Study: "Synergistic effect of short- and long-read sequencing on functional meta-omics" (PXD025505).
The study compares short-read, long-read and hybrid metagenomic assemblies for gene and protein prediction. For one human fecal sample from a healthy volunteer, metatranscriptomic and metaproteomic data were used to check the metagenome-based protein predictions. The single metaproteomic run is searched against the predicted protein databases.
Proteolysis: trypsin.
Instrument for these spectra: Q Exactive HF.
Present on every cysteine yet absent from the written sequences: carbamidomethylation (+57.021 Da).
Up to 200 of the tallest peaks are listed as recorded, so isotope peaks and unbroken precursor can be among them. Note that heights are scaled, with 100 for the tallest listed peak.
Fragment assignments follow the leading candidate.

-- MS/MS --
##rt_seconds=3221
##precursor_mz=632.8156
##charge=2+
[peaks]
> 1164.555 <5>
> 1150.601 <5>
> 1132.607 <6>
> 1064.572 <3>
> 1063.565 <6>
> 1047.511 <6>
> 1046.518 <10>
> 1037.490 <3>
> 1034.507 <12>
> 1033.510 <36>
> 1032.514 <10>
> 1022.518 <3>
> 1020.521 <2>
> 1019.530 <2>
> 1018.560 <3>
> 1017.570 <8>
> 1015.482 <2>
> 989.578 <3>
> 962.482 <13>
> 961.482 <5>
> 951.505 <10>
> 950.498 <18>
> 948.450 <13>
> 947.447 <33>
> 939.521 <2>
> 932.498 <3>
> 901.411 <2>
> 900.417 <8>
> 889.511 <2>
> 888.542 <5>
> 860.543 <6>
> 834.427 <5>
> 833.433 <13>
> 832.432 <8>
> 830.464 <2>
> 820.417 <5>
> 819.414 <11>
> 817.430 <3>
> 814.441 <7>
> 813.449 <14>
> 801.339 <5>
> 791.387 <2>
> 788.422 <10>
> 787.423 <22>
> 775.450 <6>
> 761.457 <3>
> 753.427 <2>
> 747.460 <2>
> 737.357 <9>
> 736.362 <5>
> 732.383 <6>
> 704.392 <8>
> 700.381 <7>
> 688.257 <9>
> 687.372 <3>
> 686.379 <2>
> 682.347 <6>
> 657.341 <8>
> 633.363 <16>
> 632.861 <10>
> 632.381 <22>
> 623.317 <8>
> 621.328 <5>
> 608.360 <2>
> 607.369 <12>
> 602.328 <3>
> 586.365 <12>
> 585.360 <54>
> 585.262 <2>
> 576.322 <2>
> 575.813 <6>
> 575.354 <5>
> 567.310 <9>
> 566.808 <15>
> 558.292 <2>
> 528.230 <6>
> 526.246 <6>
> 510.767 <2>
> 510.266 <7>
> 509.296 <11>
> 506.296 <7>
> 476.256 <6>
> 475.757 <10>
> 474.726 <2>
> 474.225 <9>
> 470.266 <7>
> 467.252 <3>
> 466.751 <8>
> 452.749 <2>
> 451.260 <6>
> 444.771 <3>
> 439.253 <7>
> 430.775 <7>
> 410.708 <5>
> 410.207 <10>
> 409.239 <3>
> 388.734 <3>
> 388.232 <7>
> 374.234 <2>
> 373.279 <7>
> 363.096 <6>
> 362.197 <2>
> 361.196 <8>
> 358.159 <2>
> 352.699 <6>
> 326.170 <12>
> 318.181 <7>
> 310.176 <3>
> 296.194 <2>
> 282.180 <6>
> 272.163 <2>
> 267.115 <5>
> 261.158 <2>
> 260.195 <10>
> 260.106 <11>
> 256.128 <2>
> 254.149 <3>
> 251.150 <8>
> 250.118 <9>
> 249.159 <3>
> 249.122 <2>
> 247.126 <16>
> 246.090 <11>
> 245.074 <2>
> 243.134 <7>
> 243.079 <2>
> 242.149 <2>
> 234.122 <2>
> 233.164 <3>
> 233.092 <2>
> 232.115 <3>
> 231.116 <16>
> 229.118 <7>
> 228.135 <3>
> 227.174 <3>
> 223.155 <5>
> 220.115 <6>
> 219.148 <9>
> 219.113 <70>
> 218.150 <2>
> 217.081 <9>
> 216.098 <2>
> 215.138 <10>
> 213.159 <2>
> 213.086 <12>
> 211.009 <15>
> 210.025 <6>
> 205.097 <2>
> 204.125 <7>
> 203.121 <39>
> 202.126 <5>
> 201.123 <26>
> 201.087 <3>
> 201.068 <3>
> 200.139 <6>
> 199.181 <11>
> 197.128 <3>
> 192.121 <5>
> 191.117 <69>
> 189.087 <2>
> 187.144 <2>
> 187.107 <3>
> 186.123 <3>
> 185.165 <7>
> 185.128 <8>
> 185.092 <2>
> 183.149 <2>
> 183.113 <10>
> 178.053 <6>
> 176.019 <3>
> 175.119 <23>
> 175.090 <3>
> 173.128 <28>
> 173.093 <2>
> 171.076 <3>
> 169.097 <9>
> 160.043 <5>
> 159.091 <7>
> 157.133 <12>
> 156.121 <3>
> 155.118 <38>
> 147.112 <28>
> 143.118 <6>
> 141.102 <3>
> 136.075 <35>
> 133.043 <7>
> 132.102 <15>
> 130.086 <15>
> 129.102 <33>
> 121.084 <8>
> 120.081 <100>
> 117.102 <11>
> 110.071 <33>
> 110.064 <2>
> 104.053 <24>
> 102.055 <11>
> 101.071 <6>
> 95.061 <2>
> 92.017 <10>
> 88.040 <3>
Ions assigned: 147.11 (y1); 260.20 (y2); 373.28 (y3); 585.36 (y5); 700.38 (y6); 787.42 (y7); 947.45 (y8); 474.23 (y8^2+); 1046.52 (y9); 219.11 (b2); 318.18 (b3); 129.10 (y1-H2O); 130.09 (y1-NH3); 191.12 (a2); 326.17 (internal PDL); 363.10 (internal CSD); 439.25 (internal PDLL); 88.04 (imm(D)); 120.08 (imm(F)); 133.04 (imm(C(cam))); 121.08 (imm(F) 13C); 192.12 (a2 13C); 220.12 (b2 13C); 474.73 (y8^2+ 13C); 586.37 (y5 13C); 788.42 (y7 13C); 948.45 (y8 13C)
Best match: AFVCSDPDLLK (50%); else AFVCSDPDLIK (50%)